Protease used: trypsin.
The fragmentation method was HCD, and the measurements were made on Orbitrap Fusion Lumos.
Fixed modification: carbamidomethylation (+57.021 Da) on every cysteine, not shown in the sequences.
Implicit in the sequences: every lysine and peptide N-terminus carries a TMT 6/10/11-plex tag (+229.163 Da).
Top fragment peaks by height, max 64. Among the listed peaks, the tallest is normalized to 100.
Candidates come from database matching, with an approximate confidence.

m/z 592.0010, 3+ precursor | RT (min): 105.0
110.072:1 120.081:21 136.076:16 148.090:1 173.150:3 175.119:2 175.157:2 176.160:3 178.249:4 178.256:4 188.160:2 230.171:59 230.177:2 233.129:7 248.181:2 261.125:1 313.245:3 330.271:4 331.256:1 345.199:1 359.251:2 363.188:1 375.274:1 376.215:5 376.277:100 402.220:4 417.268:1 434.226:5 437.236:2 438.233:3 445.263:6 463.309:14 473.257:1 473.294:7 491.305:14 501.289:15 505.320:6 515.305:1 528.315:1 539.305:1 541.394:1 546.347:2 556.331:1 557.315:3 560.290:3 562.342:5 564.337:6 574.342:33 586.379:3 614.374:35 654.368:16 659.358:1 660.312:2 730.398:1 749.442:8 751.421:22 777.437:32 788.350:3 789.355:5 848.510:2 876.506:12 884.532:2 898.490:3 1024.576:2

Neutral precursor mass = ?
By the relation M = (m/z − 1.00728) × 3, M is 1772.981 Da.

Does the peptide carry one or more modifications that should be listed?
No, there is none to report.

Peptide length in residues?
11 residues in total.

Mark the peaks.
{"376.277": "y1+ +K", "491.305": "y2+ +D", "654.368": "y3+ +Y", "751.421": "y4+ +P", "376.215": "y4++", "898.490": "y5+ +F", "345.199": "b1+ +D", "402.220": "b2+ +G", "501.289": "b3+ +V", "614.374": "b4+ +L", "777.437": "b5+ +Y", "876.506": "b6+ +V", "359.251": "y1-NH3+", "473.294": "a3+", "586.379": "a4+", "749.442": "a5+", "848.510": "a6+", "233.129": "internal PY-CO", "261.125": "internal PY", "120.081": "Imm-F", "136.076": "Imm-Y", "230.171": "tag ion"}

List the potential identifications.
  DGVLYVFPYDK - 99%

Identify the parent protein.
Membrane protein NfeD2 N-terminal transmembrane domain-containing protein (Dhaf_3316, B8G2I4), residues 165 to 175.

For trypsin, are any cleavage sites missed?
None.